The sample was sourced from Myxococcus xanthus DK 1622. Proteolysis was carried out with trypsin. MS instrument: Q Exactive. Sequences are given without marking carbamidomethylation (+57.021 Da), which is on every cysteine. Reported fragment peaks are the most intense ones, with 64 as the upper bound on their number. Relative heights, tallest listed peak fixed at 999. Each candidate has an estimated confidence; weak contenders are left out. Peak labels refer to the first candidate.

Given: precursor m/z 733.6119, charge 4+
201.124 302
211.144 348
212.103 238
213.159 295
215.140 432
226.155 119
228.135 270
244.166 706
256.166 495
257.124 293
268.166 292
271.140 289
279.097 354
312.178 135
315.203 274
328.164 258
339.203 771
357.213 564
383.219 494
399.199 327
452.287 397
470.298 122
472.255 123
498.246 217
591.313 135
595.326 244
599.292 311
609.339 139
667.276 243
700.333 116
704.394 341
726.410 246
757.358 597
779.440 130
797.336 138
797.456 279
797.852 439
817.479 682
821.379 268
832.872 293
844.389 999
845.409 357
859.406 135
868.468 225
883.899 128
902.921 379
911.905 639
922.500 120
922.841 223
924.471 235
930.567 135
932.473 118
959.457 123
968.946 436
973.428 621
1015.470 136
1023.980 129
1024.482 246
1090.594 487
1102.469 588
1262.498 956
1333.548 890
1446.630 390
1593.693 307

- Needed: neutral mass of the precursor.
  The calculation (m/z − 1.00728) × 4 returns 2930.418 Da.

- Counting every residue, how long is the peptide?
  The peptide is 29 residues long.

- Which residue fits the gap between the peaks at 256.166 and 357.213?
  The gap is 101.047, which matches threonine (T), residue mass 101.048.

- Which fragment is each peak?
  312.18 (y2+), 383.22 (y3+), 498.25 (y4+), 599.29 (y5+), 700.33 (y6+), 757.36 (y7+), 844.39 (y8+), 973.43 (y9+), 1102.47 (y10+), 1262.50 (y11+), 1333.55 (y12+), 667.28 (y12++), 1446.63 (y13+), 1593.69 (y14+), 832.87 (y15++), 911.91 (y17++), 821.38 (y24+++), 256.17 (b3+), 357.21 (b4+), 470.30 (b5+), 726.41 (b8+), 797.46 (b9+), 959.46 (y18-H2O++), 1023.98 (y19-NH3++), 339.20 (b4-H2O+), 452.29 (b5-H2O+), 779.44 (b9-H2O+), 215.14 (internal-LT), 257.12 (internal-GAQ), 271.14 (internal-AQA), 328.16 (internal-GAQA), 399.20 (internal-QAAQ), 1024.48 (y19-NH3++ isotope)

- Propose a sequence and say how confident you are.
  AALTLGAQAAQLGTAFLACEESGTTDAHR (almost certain)

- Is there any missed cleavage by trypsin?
  No missed cleavages.

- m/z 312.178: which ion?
  The signal at m/z 312.178 corresponds to y2+, namely the last 2 residues (HR), charge 1+.

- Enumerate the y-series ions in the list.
  y2, y3, y4, y5, y6, y7, y8, y9, y10, y11, y12, y13, y14, y15, y17 and y24.